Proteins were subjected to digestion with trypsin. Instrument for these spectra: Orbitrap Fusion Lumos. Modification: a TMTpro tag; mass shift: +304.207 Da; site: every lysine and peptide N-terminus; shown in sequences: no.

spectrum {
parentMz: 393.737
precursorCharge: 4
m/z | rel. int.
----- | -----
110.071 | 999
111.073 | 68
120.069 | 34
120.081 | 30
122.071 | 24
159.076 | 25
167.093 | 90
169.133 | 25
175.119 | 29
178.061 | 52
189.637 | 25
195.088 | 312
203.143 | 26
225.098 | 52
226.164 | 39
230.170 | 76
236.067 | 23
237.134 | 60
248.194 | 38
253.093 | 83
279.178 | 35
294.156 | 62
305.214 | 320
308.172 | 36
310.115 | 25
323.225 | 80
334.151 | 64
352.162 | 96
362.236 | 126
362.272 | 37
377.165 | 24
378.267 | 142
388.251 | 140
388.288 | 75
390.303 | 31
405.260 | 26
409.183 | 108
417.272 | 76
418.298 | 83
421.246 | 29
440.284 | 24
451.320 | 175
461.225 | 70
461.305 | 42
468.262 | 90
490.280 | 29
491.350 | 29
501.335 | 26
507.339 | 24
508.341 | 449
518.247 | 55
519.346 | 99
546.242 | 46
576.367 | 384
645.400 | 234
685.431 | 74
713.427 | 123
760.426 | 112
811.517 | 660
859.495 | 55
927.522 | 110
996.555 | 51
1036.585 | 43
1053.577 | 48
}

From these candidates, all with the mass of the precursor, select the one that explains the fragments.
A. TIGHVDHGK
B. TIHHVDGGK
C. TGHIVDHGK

Candidate A.

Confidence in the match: 90%
Peak identities: 110.071 (immonium H) | 508.341 (y2+) | 576.367 (b3+) | 305.214 (whole tag) | 195.088 (int. GH) | 645.400 (y3+) | 451.320 (y1+) | 378.267 (a1+) | 713.427 (b4+) | 760.426 (y4+) | 927.522 (b6+) | 409.183 (int. GHVD) | 519.346 (b2+) | 352.162 (int. HVD) | 167.093 (int. GH-CO) | 253.093 (int. DH) | 685.431 (a4+) | 111.073 (immonium H 13C) | 294.156 (int. GHV) | 237.134 (int. HV) | 859.495 (y5+) | 225.098 (int. DH-CO) | 996.555 (y6+) | 1053.577 (y7+) | 226.164 (y1++) | 308.172 (int. IGH) | 421.246 (y5-H2O++) | 491.350 (a2+) | 501.335 (b2-H2O+) | 310.115 (int. DHG)